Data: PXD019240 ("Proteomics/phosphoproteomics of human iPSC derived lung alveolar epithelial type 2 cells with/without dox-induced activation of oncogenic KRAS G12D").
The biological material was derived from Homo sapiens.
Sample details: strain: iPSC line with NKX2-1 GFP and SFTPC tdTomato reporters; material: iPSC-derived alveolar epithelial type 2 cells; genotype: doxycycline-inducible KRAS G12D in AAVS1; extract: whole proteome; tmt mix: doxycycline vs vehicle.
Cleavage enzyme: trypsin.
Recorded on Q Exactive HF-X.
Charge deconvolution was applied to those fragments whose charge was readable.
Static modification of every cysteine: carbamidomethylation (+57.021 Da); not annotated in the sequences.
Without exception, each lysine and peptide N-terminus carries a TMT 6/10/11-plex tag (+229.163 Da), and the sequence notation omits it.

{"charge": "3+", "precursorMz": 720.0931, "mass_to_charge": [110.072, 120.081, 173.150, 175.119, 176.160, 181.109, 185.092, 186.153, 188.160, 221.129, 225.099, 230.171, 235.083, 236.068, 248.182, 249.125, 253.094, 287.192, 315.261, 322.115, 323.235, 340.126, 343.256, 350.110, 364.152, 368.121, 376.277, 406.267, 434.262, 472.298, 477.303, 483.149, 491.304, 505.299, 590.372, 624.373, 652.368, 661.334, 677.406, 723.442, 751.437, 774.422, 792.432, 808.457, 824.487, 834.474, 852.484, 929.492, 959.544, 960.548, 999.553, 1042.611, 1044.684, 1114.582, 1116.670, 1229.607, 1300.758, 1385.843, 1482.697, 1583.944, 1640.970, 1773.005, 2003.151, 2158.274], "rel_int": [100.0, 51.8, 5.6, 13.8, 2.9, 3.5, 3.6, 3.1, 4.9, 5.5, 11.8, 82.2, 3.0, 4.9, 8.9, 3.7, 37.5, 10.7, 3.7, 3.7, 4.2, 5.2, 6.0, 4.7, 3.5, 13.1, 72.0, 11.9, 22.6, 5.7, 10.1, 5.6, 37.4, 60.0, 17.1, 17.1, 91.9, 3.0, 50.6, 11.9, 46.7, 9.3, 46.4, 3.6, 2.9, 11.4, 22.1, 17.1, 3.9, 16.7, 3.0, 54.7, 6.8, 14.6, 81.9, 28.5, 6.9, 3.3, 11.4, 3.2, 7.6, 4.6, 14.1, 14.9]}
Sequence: LEAKTDPSILGGMIVR (0.90)
Modifications: only the fixed ones; Backbone bonds with an ion: 7 of 15; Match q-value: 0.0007; Order not fixed by the main ion series: A3-D6, P7-S8, I9-G11, M13-V15
Annotation: 230.171: cleaved tag, 1116.670: b6, 1042.611: y10, 2158.274: precursor, 175.119: y1, 1640.970: b12, 1300.758: b8, 343.256: b1, 472.298: b2, 315.261: a1, 1583.944: b11